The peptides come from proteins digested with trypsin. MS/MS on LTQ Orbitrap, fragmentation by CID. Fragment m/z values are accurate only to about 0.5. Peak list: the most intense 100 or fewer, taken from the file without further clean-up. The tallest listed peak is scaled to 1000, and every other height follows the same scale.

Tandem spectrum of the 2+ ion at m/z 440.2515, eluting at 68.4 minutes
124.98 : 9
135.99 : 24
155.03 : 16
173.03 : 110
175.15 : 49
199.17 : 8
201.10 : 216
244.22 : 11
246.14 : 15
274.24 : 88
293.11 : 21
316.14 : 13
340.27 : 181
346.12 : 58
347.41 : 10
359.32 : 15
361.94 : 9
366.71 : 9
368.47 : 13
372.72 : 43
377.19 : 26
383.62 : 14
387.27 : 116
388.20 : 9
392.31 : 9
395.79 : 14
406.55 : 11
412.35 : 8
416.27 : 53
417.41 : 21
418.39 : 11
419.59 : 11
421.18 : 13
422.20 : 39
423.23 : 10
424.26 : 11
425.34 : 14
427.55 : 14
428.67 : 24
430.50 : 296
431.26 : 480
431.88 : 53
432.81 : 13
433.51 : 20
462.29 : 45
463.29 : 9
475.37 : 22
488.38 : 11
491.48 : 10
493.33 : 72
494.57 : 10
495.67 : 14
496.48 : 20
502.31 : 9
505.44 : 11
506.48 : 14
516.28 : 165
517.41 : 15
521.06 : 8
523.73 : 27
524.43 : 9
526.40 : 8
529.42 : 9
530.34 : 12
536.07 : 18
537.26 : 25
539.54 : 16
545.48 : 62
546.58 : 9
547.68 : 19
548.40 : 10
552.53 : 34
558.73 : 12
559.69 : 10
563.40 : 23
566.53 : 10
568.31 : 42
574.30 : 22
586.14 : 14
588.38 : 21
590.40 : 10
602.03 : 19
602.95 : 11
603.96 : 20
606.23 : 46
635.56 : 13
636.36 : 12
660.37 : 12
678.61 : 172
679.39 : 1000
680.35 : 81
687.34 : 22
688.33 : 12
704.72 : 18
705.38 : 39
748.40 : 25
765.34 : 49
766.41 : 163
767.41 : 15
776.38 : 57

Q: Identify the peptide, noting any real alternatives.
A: LSYELVR - 0.98

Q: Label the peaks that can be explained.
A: 679.39 y5 | 431.26 precursor-H2O++ | 201.10 b2 | 340.27 y5++ | 516.28 y4 | 766.41 y6 | 387.27 y3 | 173.03 a2 | 274.24 y2 | 680.35 y5 isotope | 493.33 b4 | 346.12 b3-H2O | 175.15 y1 | 606.23 b5 | 705.38 b6 | 748.40 y6-H2O | 135.99 Imm-Y | 475.37 b4-H2O | 687.34 b6-H2O | 588.38 b5-H2O | 767.41 y6 isotope | 517.41 y4 isotope | 688.33 b6-H2O isotope | 388.20 y3 isotope

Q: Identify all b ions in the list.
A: b2, b4, b5 and b6.